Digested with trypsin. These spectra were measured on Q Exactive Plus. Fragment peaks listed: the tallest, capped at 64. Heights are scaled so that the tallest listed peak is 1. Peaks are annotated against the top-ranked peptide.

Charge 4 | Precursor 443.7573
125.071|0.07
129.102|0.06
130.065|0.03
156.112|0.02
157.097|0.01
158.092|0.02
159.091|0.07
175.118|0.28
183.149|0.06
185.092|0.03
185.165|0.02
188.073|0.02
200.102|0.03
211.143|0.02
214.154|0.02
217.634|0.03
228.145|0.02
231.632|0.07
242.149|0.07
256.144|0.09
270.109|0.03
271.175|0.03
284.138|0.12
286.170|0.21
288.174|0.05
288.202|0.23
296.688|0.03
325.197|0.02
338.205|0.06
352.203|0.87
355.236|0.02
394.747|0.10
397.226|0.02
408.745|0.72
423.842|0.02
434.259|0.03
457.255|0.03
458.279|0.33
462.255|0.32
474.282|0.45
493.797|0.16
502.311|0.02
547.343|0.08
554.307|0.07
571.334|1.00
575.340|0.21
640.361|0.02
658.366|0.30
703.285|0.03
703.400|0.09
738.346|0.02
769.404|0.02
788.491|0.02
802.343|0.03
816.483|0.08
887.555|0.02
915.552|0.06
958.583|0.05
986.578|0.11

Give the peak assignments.
175.118 y_1; 288.202 y_2; 474.282 y_3; 571.334 y_4; 286.170 y_4^2; 658.366 y_5; 228.145 b_2; 325.197 b_3; 462.255 b_4; 231.632 b_4^2; 575.340 b_5; 288.174 b_5^2; 703.400 b_6; 352.203 b_6^2; 816.483 b_7; 408.745 b_7^2; 915.552 b_8; 458.279 b_8^2; 986.578 b_9; 493.797 b_9^2; 158.092 y_1-NH3; 271.175 y_2-NH3; 457.255 y_3-NH3; 554.307 y_4-NH3; 640.361 y_5-H2O; 769.404 y_6-NH3; 434.259 a_4; 547.343 a_5; 788.491 a_7; 887.555 a_8; 157.097 internal SP-CO; 185.092 internal SP; 200.102 internal AQ; 214.154 internal IQ-CO; 242.149 internal IQ; 256.144 internal PW-CO; 284.138 internal PW; 355.236 internal IQL; 159.091 immonium W

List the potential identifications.
RAPHIQLVAQSPWLR
Probability correct: 99%

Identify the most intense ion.
m/z 571.334: y_4, the last 4 residues (PWLR), charge 1+.

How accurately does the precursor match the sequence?
Expected m/z 443.7574; deviation -0.3 ppm.

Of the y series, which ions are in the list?
y1, y2, y3, y4 and y5.

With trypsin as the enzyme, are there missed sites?
Missed cleavage count: 1; located after R1.